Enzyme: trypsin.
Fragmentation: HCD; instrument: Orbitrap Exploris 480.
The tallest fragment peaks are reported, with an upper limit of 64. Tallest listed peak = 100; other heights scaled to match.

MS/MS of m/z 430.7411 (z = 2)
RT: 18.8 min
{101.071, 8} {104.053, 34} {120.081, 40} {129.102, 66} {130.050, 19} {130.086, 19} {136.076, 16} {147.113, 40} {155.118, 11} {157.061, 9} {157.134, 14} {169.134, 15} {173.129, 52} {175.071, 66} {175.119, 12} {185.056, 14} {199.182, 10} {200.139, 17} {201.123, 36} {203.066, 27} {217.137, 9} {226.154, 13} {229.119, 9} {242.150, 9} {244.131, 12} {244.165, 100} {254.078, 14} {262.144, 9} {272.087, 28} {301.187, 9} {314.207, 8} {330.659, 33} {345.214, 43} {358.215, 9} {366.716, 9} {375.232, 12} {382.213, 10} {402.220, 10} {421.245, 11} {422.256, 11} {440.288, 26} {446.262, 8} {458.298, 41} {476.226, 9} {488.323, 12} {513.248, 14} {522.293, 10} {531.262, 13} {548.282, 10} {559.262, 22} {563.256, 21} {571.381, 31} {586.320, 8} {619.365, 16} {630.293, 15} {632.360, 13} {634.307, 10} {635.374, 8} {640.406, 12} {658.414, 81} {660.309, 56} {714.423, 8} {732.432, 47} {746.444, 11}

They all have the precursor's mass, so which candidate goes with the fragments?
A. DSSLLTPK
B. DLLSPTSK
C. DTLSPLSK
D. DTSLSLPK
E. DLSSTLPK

Choose A, DSSLLTPK. Count the b and y ions that match: 7 for A, 3 for B, 1 for C, 2 for D and 5 for E.

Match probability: 0.99
Peak assignments: y1 at 147.113, y2 at 244.165, y3 at 345.214, y4 at 458.298, y5 at 571.381, y6 at 658.414, b2 at 203.066, y1-H2O at 129.102, y1-NH3 at 130.086, y2-H2O at 226.154, y4-H2O at 440.288, y6-H2O at 640.406, b2-H2O at 185.056, b3-H2O at 272.087, a2 at 175.071, int SLL at 314.207